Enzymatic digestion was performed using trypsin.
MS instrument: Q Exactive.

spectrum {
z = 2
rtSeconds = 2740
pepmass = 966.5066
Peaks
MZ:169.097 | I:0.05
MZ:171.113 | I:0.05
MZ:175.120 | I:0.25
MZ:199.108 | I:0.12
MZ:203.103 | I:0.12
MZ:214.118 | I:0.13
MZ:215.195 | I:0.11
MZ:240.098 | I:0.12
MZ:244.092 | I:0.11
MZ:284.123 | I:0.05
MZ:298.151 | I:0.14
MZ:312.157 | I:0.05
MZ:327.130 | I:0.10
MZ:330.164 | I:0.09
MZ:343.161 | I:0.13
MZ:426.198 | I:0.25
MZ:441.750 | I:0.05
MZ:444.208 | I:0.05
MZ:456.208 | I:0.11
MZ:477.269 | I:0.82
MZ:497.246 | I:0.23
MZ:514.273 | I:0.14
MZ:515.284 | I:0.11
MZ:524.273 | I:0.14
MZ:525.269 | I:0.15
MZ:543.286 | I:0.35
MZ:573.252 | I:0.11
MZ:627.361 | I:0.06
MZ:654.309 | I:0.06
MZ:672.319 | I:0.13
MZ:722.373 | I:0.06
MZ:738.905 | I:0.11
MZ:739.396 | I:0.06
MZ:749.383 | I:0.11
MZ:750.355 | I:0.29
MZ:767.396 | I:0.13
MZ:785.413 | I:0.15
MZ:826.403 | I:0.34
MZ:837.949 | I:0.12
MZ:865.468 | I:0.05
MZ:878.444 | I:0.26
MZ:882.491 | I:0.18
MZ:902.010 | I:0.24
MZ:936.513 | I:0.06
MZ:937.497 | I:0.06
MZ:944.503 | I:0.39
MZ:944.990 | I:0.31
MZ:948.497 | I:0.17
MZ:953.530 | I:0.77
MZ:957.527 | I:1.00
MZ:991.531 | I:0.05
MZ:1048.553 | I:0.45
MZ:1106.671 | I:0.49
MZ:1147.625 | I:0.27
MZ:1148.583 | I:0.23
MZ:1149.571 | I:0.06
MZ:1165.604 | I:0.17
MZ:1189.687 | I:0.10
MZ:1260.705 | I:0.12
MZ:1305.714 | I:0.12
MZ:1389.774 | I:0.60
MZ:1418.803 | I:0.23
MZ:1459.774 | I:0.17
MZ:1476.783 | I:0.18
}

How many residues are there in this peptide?
Its length is 18 residues.

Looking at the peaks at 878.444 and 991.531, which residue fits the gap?
With a residue mass of 113.084, leucine or isoleucine (L/I) matches the gap of 113.087.

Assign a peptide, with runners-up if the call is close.
* VNETVEIVGIKPETTTTT (firm, 99%)

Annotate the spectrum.
203.103 → y2-H2O
214.118 → b2
312.157 → int. ETV-H2O
330.164 → int. ETV
343.161 → b3
426.198 → b4-H2O
444.208 → b4
515.284 → a5
525.269 → b5-H2O
543.286 → b5
654.309 → b6-H2O
672.319 → b6
750.355 → y7
767.396 → b7-H2O
785.413 → b7
878.444 → y8
991.531 → y9
1048.553 → y10
1147.625 → y11
1260.705 → y12

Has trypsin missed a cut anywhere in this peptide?
No.